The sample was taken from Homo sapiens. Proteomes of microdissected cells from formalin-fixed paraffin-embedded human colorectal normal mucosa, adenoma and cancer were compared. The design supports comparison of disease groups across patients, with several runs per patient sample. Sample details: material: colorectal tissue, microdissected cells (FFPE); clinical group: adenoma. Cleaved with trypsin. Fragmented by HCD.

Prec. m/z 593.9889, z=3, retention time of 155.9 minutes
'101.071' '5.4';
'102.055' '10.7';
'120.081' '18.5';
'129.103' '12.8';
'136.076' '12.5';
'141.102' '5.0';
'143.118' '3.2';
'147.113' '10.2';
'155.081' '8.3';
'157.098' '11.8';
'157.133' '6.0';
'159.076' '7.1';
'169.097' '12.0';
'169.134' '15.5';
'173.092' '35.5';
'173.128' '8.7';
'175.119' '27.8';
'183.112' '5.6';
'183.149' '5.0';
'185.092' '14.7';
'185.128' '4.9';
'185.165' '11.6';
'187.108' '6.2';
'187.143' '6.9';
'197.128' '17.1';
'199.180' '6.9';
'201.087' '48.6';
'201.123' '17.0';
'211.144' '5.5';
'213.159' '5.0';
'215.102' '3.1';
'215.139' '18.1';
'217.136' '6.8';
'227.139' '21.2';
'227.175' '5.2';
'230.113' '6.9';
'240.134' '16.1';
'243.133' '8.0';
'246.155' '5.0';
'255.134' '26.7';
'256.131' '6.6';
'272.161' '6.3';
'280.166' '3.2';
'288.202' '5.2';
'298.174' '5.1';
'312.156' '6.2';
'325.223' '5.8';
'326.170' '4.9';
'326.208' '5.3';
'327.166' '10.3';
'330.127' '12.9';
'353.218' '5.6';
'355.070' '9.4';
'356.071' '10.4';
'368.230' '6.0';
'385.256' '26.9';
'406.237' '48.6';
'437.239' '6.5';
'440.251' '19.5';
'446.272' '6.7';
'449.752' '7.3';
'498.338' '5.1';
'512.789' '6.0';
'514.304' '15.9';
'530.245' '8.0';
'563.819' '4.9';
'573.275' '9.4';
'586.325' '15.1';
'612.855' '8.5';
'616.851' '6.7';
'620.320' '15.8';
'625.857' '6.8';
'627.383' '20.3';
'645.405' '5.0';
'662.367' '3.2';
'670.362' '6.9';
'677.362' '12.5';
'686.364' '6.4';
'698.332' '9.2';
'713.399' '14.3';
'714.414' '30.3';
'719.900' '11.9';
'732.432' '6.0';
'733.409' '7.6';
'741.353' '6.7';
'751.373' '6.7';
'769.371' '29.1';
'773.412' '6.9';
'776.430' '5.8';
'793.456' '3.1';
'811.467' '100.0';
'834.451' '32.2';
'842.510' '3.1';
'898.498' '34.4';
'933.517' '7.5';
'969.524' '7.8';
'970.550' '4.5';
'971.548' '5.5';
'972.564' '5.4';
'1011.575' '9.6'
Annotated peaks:
m/z 175.119: y1 +R
m/z 288.202: y2 +I
m/z 385.256: y3 +P
m/z 627.383: y5 +LE
m/z 714.414: y6 +S
m/z 811.467: y7 +P
m/z 406.237: y7++
m/z 898.498: y8 +S
m/z 449.752: y8++
m/z 1011.575: y9 +L
m/z 625.857: y12++ +PAA
m/z 201.087: b2 +AE
m/z 330.127: b3 +E
m/z 530.245: b5 +LS
m/z 698.332: b7 +PA
m/z 769.371: b8 +A
m/z 368.230: y3-NH3
m/z 793.456: y7-H2O
m/z 616.851: y12-H2O++
m/z 173.092: a2
m/z 141.102: PA-CO internal
m/z 157.098: SP-CO internal
m/z 157.133: AL-CO internal
m/z 169.097: PA internal
m/z 173.128: LS-CO internal
m/z 183.112: LS-H2O internal
m/z 183.149: PI-CO internal
m/z 185.092: SP internal
m/z 185.128: AL internal
m/z 201.123: LS internal
m/z 211.144: PI internal
m/z 215.139: EL-CO internal
m/z 240.134: PAA internal
m/z 243.133: EL internal
m/z 256.131: SPA internal
m/z 272.161: ALS internal
m/z 280.166: LSP-H2O internal
m/z 298.174: LSP internal
m/z 327.166: SPAA internal
m/z 353.218: PAAL internal
m/z 440.251: PAALS internal
m/z 102.055: imm(E)
Putative IDs:
- AEELSPAALSPSLEPIR (firm)
Calculated monoisotopic mass: 1778.9414 Da; Share of listed intensity explained: 57%; Bond coverage: 12 of 16; Organism: Homo sapiens; Measured neutral mass: 1778.945 Da